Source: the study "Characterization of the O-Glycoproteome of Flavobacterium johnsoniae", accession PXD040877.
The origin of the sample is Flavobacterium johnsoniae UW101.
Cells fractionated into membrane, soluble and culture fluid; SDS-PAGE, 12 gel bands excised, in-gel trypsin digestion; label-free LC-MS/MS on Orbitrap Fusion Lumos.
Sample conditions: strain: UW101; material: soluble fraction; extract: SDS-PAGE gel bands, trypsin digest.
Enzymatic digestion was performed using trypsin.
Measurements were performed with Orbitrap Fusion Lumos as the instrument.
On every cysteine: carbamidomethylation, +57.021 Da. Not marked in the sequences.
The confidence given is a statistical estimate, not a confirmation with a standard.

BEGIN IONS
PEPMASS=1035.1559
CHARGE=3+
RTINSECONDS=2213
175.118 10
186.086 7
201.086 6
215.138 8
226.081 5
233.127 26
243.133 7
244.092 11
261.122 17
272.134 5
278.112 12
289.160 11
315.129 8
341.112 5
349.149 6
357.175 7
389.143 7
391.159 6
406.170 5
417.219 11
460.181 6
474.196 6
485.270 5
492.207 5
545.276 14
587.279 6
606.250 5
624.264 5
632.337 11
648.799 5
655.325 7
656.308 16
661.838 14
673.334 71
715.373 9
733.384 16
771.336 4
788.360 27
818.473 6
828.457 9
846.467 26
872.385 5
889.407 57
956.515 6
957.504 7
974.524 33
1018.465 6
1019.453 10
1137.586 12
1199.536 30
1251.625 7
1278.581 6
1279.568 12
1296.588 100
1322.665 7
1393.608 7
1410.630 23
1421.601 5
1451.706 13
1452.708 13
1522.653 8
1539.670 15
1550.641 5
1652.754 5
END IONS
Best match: KLNEFTIQYNAEIENPYFTDQQQNR, very strong
Molecular formula: C137H203N37O46; Monoisotopic mass: 3102.4683 Da; Error: -7.2 ppm; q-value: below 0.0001; From protein: DUF3857 domain-containing protein (Fjoh_1568, A5FJM6); Order not shown by the fragments: K1-E4, Y17-F18
Fragment ions:
mz,ion
175.118,y1 +R
289.160,y2 +N
417.219,y3 +Q
545.276,y4 +Q
673.334,y5 +Q
788.360,y6 +D
889.407,y7 +T
1199.536,y9 +YF
1296.588,y10 +P
648.799,y10^2+
1410.630,y11 +N
1539.670,y12 +E
1652.754,y13 +I
485.270,b4
632.337,b5 +F
733.384,b6 +T
846.467,b7 +I
974.524,b8 +Q
1137.586,b9 +Y
1251.625,b10 +N
1322.665,b11 +A
661.838,b11^2+
1451.706,b12 +E
272.134,y2-17
656.308,y5-17
771.336,y6-17
872.385,y7-17
1018.465,y8-18
1019.453,y8-17
1278.581,y10-18
1279.568,y10-17
1393.608,y11-17
1522.653,y12-17
715.373,b6-18
828.457,b7-18
956.515,b8-18
957.504,b8-17
818.473,a7
186.086,internal-NA
201.086,internal-AE
215.138,internal-TI
226.081,internal-NE-18
233.127,internal-PY-28
243.133,internal-EI
244.092,internal-NE
261.122,internal-PY
278.112,internal-YN
315.129,internal-NAE
349.149,internal-YNA
357.175,internal-LNE
391.159,internal-NEF
406.170,internal-QYN
492.207,internal-NEFT
624.264,internal-PYFTD
1452.708,b12 iso1